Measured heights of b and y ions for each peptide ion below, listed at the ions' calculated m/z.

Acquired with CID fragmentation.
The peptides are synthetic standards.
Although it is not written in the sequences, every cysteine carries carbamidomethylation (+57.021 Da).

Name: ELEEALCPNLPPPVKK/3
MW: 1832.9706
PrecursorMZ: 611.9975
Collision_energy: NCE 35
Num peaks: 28
236.168 1 y4++
243.134 2 b2
275.208 1 y2
333.221 9 y6++
372.177 2 b3
374.276 1 y3
389.763 1 y7++
446.784 1 y8++
471.329 1 y4
495.311 43 y9++
501.219 1 b4
568.382 2 y5
572.256 2 b5
575.326 91 y10++
631.868 100 y11++
665.434 2 y6
667.387 98 y12++
685.340 1 b6
731.908 68 y13++
778.519 4 y7
796.429 57 y14++
845.371 2 b7
892.561 1 y8
942.424 1 b8
989.614 1 y9
1056.467 1 b9
1169.551 1 b10
1460.709 1 b13

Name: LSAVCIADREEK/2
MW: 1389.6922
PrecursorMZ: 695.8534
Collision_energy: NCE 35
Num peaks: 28
201.123 1 b2
272.160 9 b3
276.155 14 y2
371.229 8 b4
374.185 1 y6++
405.198 2 y3
493.758 4 b9++
510.743 21 y8++
531.260 10 b5
558.279 5 b10++
560.277 27 y9++
561.299 100 y4
595.795 49 y10++
622.801 4 b11++
639.311 50 y11++
644.344 13 b6
676.326 24 y5
715.381 4 b7
747.363 59 y6
830.408 29 b8
860.447 39 y7
986.509 12 b9
1020.478 75 y8
1115.551 59 b10
1119.546 11 y9
1190.583 7 y10
1244.594 36 b11
1277.615 1 y11

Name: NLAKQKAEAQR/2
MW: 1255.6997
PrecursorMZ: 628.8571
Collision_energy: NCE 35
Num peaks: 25
228.134 12 b2
278.166 6 b5++
287.651 1 y5++
299.171 14 b3
303.178 5 y2
342.214 3 b6++
374.215 15 y3
427.266 10 b4
442.253 100 b8++
477.772 3 b9++
479.775 27 y8++
503.257 15 y4
515.294 45 y9++
541.801 9 b10++
555.325 29 b5
574.294 49 y5
683.420 10 b6
702.389 33 y6
754.457 17 b7
830.448 51 y7
883.500 18 b8
954.537 5 b9
958.543 22 y8
1029.580 18 y9
1082.595 10 b10

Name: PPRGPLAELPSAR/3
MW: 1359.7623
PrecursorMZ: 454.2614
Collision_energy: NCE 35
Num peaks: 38
167.098 1 y3++
175.119 1 y1
176.111 1 b3++
195.113 1 b2
204.621 1 b4++
215.624 17 y4++
246.156 1 y2
253.148 1 b5++
272.166 4 y5++
309.690 7 b6++
333.188 7 y3
336.687 1 y6++
345.208 15 b7++
351.214 2 b3
372.206 1 y7++
408.235 1 b4
409.730 60 b8++
428.748 1 y8++
430.241 100 y4
466.272 56 b9++
477.274 1 y9++
505.288 1 b5
505.785 1 y10++
514.798 2 b10++
543.325 12 y5
558.314 1 b11++
583.836 1 y11++
593.833 1 b12++
618.372 6 b6
632.362 10 y12++
672.367 7 y6
689.409 6 b7
743.405 2 y7
818.452 14 b8
856.489 1 y8
931.536 6 b9
953.541 1 y9
1010.563 1 y10

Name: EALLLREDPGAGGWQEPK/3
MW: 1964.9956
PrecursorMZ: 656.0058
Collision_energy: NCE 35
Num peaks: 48
201.087 3 b2
244.166 16 y2
251.137 1 y4++
314.171 7 b3
344.177 8 y5++
372.687 18 y6++
373.208 18 y3
401.198 31 y7++
413.245 1 b7++
427.255 8 b4
436.717 11 y8++
465.227 1 y9++
470.759 5 b8++
501.267 13 y4
513.754 72 y10++
519.285 6 b9++
540.339 9 b5
547.796 8 b10++
571.267 8 y11++
583.314 46 b11++
611.825 21 b12++
640.336 17 b13++
687.346 23 y5
696.440 2 b6
713.839 42 y13++
733.375 9 b14++
744.367 43 y6
770.381 56 y14++
797.405 6 b15++
801.389 100 y7
825.483 4 b7
826.923 30 y15++
861.926 16 b16++
872.426 9 y8
883.465 22 y16++
910.452 5 b17++
918.984 2 y17++
929.448 9 y9
940.510 28 b8
1026.500 12 y10
1037.563 1 b9
1094.584 1 b10
1141.527 1 y11
1165.621 3 b11
1222.643 1 b12
1270.570 1 y12
1279.664 1 b13
1465.743 1 b14

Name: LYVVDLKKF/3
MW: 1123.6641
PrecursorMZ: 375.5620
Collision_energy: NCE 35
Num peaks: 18
166.086 1 y1
268.184 42 y4++
277.155 13 b2
294.181 1 y2
325.697 1 y5++
416.252 1 b7++
422.276 1 y3
424.766 100 y7++
475.292 1 b4
480.300 1 b8++
506.297 27 y8++
535.360 1 y4
590.318 6 b5
650.387 2 y5
703.403 1 b6
749.456 1 y6
831.497 1 b7
848.524 1 y7

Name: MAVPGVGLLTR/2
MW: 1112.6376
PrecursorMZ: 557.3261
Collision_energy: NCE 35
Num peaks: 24
175.119 5 y1
203.085 15 b2
276.167 1 y2
280.182 1 y5++
302.153 33 b3
329.716 1 y6++
358.227 1 y7++
389.251 2 y3
399.206 1 b4
406.753 58 y8++
456.228 27 b5
456.287 27 y9++
491.806 1 y10++
502.335 1 y4
559.356 1 y5
612.317 1 b7
658.425 2 y6
715.446 3 y7
725.401 1 b8
812.499 100 y8
838.486 2 b9
911.567 5 y9
939.533 1 b10
982.604 1 y10

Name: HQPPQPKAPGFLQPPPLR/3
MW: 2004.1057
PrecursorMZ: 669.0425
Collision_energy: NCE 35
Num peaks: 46
241.658 1 y4++
266.125 10 b2
288.203 1 y2
290.184 2 y5++
343.174 1 b6++
354.214 1 y6++
363.178 1 b3
385.256 1 y3
407.222 1 b7++
410.756 1 y7++
442.741 2 b8++
460.230 1 b4
482.309 2 y4
484.290 1 y8++
561.327 5 y10++
579.361 20 y5
588.289 6 b5
593.312 1 b11++
596.846 4 y11++
649.854 4 b12++
660.893 3 y12++
685.342 1 b6
707.420 3 y6
709.419 2 y13++
713.883 11 b13++
762.410 1 b14++
773.449 1 y14++
813.437 1 b7
820.504 1 y7
821.975 2 y15++
859.462 1 b16++
870.501 100 y16++
884.474 1 b8
916.004 1 b17++
934.531 2 y17++
967.572 1 y8
981.526 1 b9
1024.594 1 y9
1038.548 1 b10
1121.647 3 y10
1185.616 1 b11
1192.684 1 y11
1298.700 1 b12
1320.779 1 y12
1417.831 1 y13
1426.759 1 b13

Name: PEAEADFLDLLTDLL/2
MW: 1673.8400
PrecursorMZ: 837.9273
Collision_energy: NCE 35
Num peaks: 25
245.186 11 y2
298.140 7 b3
360.213 7 y3
427.182 20 b4
461.261 38 y4
498.219 33 b5
574.345 47 y5
613.246 56 b6
687.429 57 y6
760.315 100 b7
802.456 98 y7
873.399 91 b8
915.540 89 y8
988.426 38 b9
1062.608 34 y9
1101.510 78 b10
1177.635 26 y10
1214.594 68 b11
1248.672 8 y11
1315.642 11 b12
1377.715 5 y12
1430.669 66 b13
1448.752 1 y13
1543.753 4 b14
1577.795 1 y14